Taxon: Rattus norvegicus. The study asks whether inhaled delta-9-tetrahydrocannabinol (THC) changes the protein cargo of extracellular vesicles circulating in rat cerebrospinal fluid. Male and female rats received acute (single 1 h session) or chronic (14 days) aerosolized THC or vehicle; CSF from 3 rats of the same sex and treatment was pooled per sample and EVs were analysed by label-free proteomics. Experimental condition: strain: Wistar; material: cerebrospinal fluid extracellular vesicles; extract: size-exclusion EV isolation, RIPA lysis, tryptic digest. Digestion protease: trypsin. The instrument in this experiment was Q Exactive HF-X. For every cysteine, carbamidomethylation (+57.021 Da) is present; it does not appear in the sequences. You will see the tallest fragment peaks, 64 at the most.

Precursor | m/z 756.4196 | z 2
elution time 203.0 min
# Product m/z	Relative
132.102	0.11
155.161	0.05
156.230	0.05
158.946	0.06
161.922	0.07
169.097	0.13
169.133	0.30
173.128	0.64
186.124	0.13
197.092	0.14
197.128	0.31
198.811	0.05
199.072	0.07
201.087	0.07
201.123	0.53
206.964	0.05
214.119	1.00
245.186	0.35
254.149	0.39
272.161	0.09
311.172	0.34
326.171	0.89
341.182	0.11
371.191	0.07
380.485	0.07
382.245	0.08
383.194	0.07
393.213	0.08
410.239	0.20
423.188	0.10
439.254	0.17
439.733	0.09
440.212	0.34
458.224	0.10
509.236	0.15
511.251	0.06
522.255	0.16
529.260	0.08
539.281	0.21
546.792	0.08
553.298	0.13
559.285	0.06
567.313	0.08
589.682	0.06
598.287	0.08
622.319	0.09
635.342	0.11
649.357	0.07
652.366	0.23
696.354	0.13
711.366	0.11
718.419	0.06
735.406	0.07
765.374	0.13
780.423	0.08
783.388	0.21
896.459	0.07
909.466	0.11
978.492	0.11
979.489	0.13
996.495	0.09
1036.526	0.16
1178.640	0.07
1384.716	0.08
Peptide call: VNPVEIGAESLASLL
Certainty: 99%
Alternatives: none
Formula: C67H114N16O23
Error: +0.2 ppm
Matched intensity: 54%
Cleavages seen: 10 of 14
Neutral mass: 1510.825 Da
Residues whose order the peaks leave open: V1-N2, G7-A8, L11-S13
Matched peaks:
ion	m/z
b2	214.12
PVE internal	326.17
SLA-H2O internal	254.15
y2	245.19
NPVE internal	440.21
b3	311.17
b6	652.37
b5	539.28
b4	410.24
PVEI internal	439.25
b5-NH3	522.26
b2-NH3	197.09
a2	186.12
b10-H2O iso1	979.49
b10-H2O	978.49
b9	909.47
b6-NH3	635.34
y1	132.10
SLA internal	272.16
b10	996.50
a4	382.25
b4-NH3	393.21
b8	780.42
PVEIGA internal	567.31
EIGA internal	371.19